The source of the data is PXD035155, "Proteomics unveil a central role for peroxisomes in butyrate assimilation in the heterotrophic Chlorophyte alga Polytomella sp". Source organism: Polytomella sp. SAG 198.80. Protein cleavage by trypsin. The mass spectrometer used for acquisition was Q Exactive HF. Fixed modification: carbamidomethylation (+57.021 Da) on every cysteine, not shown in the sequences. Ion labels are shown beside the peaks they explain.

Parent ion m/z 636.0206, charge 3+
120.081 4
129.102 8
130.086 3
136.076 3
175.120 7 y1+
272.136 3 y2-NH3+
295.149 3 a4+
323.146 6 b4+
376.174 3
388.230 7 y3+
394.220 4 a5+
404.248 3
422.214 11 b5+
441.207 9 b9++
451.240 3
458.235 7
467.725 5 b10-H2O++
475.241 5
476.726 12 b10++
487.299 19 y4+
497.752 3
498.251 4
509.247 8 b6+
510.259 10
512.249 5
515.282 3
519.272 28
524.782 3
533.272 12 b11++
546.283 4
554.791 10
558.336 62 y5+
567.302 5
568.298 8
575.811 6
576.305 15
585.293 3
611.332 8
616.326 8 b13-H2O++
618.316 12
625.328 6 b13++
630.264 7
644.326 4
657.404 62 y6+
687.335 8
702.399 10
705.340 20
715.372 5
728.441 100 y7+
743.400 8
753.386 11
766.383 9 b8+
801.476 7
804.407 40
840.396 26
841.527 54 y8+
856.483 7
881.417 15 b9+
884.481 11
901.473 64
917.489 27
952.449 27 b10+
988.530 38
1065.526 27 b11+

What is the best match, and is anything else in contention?
AGGHVSKEDALLAVAVVNR
Estimated probability: 99%
Further peaks fit a co-eluting peptide: TTGLEGSCLALVEGDKEK, charge 3, m/z 636.32; its peaks: 404.25 (y3+); 705.34 (y6+); 804.41 (y7+); 917.49 (y8+); 988.53 (y9+)